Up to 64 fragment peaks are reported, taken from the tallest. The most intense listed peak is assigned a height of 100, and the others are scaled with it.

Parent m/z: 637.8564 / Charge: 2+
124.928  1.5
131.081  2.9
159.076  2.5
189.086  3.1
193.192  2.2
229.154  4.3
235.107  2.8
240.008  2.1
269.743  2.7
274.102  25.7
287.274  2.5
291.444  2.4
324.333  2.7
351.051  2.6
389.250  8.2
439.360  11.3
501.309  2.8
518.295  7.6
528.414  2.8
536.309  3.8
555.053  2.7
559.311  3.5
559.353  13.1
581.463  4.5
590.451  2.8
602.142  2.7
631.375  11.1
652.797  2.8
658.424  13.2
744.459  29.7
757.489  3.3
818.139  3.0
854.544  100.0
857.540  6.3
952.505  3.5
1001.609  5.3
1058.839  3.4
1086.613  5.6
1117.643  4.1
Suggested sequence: SADFPVVGIITR
Match confidence: firm, 99%
Mods: none | Formula: C58H95N15O17 | Mass error: -3.8 ppm | Share of listed intensity explained: 56% | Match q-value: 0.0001 | Precursor neutral mass: 1273.698 Da | Stretches of unproven order: S1-A2, G8-I9, I10-R12
Marked peaks:
124.928  1.5 ?
131.081  2.9 a2
159.076  2.5 b2
189.086  3.1 ?
193.192  2.2 ?
229.154  4.3 ?
235.107  2.8 ?
240.008  2.1 ?
269.743  2.7 ?
274.102  25.7 b3
287.274  2.5 ?
291.444  2.4 ?
324.333  2.7 ?
351.051  2.6 ?
389.250  8.2 y3
439.360  11.3 ?
501.309  2.8 y9^2+
518.295  7.6 ?
528.414  2.8 ?
536.309  3.8 ?
555.053  2.7 ?
559.311  3.5 ?
559.353  13.1 y5
581.463  4.5 ?
590.451  2.8 ?
602.142  2.7 ?
631.375  11.1 ?
652.797  2.8 ?
658.424  13.2 y6
744.459  29.7 ?
757.489  3.3 y7
818.139  3.0 ?
854.544  100.0 y8
857.540  6.3 ?
952.505  3.5 ?
1001.609  5.3 y9
1058.839  3.4 ?
1086.613  5.6 ?
1117.643  4.1 ?

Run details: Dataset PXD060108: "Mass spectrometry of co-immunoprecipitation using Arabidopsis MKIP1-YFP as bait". Source organism: Arabidopsis thaliana. Experimental condition: strain: Col-0; extract: anti-YFP co-immunoprecipitate. The digestion used trypsin. Measurements were performed with Q Exactive as the instrument. Peaks come from MaxQuant's processed lists, in which most multiply charged fragments are given as 1+.